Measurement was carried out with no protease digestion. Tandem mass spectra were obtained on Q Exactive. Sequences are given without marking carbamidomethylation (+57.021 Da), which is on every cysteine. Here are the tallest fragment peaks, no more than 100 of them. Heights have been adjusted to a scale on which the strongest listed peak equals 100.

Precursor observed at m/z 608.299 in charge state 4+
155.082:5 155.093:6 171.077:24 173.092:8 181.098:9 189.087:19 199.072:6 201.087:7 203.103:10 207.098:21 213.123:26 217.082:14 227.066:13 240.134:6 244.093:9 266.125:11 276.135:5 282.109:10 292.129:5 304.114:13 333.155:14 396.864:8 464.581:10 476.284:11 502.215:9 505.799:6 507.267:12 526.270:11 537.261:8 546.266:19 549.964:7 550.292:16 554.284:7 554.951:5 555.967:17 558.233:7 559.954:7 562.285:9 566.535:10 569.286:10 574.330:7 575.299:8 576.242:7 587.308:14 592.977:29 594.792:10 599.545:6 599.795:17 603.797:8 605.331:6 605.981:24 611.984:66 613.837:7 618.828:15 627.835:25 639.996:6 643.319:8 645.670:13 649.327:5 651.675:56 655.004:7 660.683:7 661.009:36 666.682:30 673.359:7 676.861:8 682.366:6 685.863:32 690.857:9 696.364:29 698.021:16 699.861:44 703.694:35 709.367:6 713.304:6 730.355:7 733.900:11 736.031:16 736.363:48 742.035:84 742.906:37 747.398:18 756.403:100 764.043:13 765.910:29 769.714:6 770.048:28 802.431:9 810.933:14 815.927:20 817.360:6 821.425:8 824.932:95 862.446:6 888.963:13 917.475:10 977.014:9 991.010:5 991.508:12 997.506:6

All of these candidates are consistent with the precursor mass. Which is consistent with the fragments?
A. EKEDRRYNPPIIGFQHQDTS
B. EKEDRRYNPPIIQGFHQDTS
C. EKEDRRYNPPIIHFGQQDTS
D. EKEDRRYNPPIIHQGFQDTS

Result: D, EKEDRRYNPPIIHQGFQDTS. Matched b and y ion counts: 12 for A, 12 for B, 14 for C and 18 for D.

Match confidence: secure, 99%
Labelled peaks: b12++ 756.403, b13++ 824.932, b18+++ 742.035, b15+++ 611.984, b11++ 699.861, b16+++ 661.009, b17+++ 703.694, b14+++ 592.977, y2 207.098, b13-H2O++ 815.927, y2-H2O 189.087, b8++ 546.266, b12-H2O++ 747.398, b13+++ 550.292, int QGF 333.155, int DT 217.082, y3-H2O 304.114, b14++ 888.963, b16++ isotope 991.508, int HQ 266.125, b15++ 917.475, b9++ 594.792, b4 502.215, int QD 244.093, b11-H2O++ 690.857, b10++ 643.319, parent-H2O++++ 603.797, b9+++ 396.864, b8-H2O++ 537.261, b2-H2O 240.134, int DT-H2O 199.072, b16++ 991.010, int FQ 276.135